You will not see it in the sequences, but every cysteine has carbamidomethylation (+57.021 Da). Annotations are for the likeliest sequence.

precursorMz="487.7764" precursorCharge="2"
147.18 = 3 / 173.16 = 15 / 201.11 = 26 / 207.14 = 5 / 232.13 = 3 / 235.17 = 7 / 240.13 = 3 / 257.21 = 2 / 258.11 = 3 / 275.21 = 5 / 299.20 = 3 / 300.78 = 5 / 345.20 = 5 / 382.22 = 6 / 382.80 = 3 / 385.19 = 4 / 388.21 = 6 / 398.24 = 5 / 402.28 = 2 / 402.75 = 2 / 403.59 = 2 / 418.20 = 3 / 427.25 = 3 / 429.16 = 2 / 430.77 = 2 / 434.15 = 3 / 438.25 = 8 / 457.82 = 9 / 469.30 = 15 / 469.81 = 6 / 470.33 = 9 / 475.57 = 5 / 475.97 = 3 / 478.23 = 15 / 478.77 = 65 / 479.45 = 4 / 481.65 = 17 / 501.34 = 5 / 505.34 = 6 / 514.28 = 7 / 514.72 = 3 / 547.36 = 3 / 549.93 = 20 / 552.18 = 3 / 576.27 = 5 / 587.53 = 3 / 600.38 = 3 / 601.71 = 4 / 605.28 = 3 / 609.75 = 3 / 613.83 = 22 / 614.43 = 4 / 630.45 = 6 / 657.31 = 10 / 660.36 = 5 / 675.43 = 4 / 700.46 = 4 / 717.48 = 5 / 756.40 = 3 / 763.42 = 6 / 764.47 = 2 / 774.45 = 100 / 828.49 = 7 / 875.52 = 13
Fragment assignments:
147.18 y1
173.16 a2
201.11 b2
240.13 b3-H2O
257.21 y2-H2O
275.21 y2
345.20 b4
388.21 y3
438.25 y8++
478.77 parent-H2O++
501.34 y4
630.45 y5
717.48 y6
756.40 y7-H2O
774.45 y7
828.49 b8
875.52 y8
Candidate peptides:
1. VTGSELIQK	99%
Mods: none
Theoretical neutral mass: 973.5444 Da
Precursor mass error: -6.3 ppm
Matched intensity: 51%
Bond coverage: 8 of 8
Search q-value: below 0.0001
Protein: AAA+ ATPase domain-containing protein (AB1Y20_010176, A0AB34K6P1)
Position in protein: 251-259
Protein's organism: Prymnesium parvum

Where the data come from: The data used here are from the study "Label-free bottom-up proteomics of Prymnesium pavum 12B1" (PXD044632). Source organism: Prymnesium parvum. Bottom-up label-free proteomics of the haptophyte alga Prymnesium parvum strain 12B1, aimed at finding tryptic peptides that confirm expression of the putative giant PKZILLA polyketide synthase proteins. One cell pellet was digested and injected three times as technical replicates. Experimental condition: strain: 12B1; material: lyophilized cell pellet; extract: tryptic peptides (urea/SDS lysate). The digest was prepared with trypsin. Spectra were recorded on Orbitrap Fusion using CID fragmentation. The fragment scans are low resolution (about ±0.5 m/z).